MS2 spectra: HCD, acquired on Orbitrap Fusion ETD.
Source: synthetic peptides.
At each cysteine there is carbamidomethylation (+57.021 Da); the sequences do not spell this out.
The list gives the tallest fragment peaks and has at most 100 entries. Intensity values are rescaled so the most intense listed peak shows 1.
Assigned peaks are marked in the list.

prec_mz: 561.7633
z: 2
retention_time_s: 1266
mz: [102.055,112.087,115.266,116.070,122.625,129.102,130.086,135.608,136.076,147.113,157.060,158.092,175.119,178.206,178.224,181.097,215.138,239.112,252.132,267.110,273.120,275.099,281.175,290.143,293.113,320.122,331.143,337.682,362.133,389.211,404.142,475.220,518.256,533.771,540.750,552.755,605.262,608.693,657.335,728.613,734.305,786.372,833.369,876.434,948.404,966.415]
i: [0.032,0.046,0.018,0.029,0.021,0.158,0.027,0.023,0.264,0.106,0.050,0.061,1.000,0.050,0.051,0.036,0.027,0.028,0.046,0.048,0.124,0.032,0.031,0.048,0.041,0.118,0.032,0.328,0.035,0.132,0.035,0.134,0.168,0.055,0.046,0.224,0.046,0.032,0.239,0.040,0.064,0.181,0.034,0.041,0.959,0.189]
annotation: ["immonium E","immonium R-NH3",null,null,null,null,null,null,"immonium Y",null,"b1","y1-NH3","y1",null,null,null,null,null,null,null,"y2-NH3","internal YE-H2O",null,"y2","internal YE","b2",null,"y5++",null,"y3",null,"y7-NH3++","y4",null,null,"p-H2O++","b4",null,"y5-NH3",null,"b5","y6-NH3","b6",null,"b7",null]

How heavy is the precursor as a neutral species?
Take the m/z, subtract 1.00728, multiply what remains by 2, and you get 1121.512 Da.

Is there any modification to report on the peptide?
Yes. Mods: acetylation on the N-terminus.

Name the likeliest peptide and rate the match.
(ac)-NYEREVDR
Chance of being right: 0.90
Also possible: nothing close

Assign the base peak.
The identity of the m/z 175.119 peak is y1: the last residue (R), charge 1+.

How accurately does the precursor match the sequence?
Error +1.7 ppm vs. calculated m/z 561.7624.